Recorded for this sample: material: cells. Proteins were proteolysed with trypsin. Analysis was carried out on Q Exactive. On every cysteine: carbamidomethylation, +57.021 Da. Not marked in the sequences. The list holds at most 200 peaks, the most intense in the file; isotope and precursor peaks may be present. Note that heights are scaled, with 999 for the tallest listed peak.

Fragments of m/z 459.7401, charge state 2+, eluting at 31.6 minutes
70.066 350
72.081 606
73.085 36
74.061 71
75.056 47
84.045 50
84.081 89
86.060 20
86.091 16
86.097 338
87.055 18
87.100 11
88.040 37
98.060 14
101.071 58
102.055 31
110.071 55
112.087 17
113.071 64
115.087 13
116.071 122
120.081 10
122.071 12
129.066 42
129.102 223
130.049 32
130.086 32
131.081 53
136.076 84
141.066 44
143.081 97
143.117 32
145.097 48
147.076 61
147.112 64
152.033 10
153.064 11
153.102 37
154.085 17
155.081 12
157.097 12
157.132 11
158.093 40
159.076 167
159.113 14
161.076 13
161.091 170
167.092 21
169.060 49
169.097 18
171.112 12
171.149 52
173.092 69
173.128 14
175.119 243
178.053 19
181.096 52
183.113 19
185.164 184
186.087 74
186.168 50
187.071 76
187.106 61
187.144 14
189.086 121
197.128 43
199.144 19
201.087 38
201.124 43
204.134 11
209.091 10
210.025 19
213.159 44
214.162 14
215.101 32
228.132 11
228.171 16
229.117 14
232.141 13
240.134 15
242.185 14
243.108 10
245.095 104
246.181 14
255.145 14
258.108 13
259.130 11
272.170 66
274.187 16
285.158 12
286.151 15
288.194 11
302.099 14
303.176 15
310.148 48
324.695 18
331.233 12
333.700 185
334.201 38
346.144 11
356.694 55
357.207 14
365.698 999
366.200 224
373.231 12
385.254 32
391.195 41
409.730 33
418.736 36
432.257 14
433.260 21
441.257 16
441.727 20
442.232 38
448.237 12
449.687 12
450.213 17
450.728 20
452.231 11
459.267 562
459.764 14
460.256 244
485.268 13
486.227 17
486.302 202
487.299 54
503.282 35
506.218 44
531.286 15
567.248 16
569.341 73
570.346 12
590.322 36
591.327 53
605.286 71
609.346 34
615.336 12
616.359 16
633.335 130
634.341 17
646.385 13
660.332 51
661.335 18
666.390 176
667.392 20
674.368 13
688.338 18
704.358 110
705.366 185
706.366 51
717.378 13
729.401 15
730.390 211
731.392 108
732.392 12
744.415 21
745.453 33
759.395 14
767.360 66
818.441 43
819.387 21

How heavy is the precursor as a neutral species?
A neutral mass of 917.466 Da follows from (m/z − 1.00728) × 2.

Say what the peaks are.
365.698 = y6 2+, 70.066 = immonium P, 86.097 = immonium L/I, 175.119 = y1, 366.200 = y6 2+ isotope, 730.390 = y6, 486.302 = y4, 333.700 = y6-CH4SO 2+, 666.390 = y6-CH4SO, 161.091 = a2, 633.335 = y5, 189.086 = b2, 731.392 = y6 isotope, 569.341 = y5-CH4SO, 74.061 = immonium T, 272.170 = y2, 356.694 = y6-H2O 2+, 158.093 = y1-NH3, 334.201 = y6-CH4SO 2+ isotope, 385.254 = y3, 450.728 = prec-H2O 2+, 667.392 = y6-CH4SO isotope, 112.087 = immonium R-NH3, 634.341 = y5 isotope, 255.145 = y2-NH3, 732.392 = y6 2nd isotope, 570.346 = y5-CH4SO isotope, 346.144 = internal-TPM[Oxidation], 87.100 = immonium L/I isotope

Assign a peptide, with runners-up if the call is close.
STPM[Oxidation]TLPR
Certainty: 99%
Close rivals: none
Probably mixed in: VDVVDTDR [z=2] - 215.101 = b2, 391.195 = y3, 506.218 = y4, 605.286 = y5, 704.358 = y6, 819.387 = y7